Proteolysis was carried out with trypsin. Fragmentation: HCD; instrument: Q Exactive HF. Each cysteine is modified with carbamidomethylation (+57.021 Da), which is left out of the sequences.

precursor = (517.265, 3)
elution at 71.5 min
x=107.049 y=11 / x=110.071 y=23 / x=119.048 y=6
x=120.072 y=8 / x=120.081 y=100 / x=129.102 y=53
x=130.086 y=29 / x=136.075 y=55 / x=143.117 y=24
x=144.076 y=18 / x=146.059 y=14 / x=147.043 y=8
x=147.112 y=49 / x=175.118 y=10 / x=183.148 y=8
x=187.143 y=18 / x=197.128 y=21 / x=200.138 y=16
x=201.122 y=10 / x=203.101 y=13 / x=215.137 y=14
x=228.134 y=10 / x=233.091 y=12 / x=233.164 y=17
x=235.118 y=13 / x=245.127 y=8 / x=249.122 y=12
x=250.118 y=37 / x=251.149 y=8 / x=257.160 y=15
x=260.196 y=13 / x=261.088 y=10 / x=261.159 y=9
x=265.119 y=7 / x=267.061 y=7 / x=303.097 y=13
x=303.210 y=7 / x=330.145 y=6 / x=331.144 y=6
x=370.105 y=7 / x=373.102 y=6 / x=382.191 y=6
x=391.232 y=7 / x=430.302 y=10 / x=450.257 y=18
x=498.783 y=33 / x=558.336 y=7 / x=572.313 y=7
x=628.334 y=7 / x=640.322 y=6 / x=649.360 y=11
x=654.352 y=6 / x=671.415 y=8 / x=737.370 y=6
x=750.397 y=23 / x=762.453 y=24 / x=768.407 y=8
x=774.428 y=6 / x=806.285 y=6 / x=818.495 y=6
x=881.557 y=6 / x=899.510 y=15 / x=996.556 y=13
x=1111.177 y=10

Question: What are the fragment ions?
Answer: {"147.112": "y1 +K", "260.196": "y2 +I", "261.159": "y4(2+) +NF", "649.360": "y5 +Q", "762.453": "y6 +L", "899.510": "y7 +H", "450.257": "y7(2+)", "996.556": "y8 +P", "498.783": "y8(2+)", "572.313": "y9(2+) +F", "129.102": "y1-H2O", "130.086": "y1-NH3", "628.334": "y10-NH3(2+)", "261.088": "b2-NH3", "250.118": "a2", "235.118": "int PH", "245.127": "int FP", "251.149": "int HL", "737.370": "int PHLQNF", "110.071": "imm(H)", "120.081": "imm(F)", "136.075": "imm(Y)"}

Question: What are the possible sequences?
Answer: NYEFPHLQNFIK
Estimated confidence: 0.99